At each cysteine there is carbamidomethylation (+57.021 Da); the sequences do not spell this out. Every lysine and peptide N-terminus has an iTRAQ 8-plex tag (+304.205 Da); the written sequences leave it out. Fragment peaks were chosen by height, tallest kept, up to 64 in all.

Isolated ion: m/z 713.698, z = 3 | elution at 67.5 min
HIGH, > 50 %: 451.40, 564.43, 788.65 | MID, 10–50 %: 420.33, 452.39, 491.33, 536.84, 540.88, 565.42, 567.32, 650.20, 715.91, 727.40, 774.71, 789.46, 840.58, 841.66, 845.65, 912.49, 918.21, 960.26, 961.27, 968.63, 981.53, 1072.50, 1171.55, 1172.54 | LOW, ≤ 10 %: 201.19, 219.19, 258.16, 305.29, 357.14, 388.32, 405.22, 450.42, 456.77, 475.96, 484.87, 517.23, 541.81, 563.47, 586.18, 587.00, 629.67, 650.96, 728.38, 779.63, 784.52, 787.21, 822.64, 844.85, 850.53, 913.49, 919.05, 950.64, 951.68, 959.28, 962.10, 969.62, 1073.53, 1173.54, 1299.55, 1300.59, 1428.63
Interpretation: DFCGQCVQEFLK
Match confidence: 99%
Calculated mass: 2138.0750 Da
Bonds covered: 11 of 11
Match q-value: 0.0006
Protein match: DNA-dependent protein kinase catalytic subunit (Prkdc, D3ZTN0)
Protein positions: 1024-1035
Neutral mass: 2138.072 Da
Order not shown by the fragments: none
Matched peaks:
- b1, 420.33
- y1, 451.40
- y1 isotope, 452.39
- y5++, 484.87
- b6++, 536.84
- y2, 564.43
- y2 isotope, 565.42
- b2, 567.32
- b8++, 650.20
- b3, 727.40
- b3 isotope, 728.38
- b10-H2O++, 779.63
- b4, 784.52
- y10++, 787.21
- b10++, 788.65
- y4-H2O, 822.64
- y4, 840.58
- y4 isotope, 841.66
- b11++, 844.85
- b5, 912.49
- b5 isotope, 913.49
- y5-H2O, 950.64
- y5-NH3, 951.68
- y5, 968.63
- y5 isotope, 969.62
- b6, 1072.50
- b6 isotope, 1073.53
- b7, 1171.55
- b7 isotope, 1172.54
- b8, 1299.55
- b8 isotope, 1300.59
- b9, 1428.63

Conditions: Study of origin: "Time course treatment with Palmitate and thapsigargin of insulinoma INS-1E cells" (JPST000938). Source species: Rattus rattus. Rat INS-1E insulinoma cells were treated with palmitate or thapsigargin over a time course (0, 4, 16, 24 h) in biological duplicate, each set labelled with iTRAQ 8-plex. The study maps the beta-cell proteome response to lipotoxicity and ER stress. enzyme=trypsin. MS instrument: LTQ Orbitrap Velos | fragmentation: CID. Fragment m/z values are accurate only to about 0.5.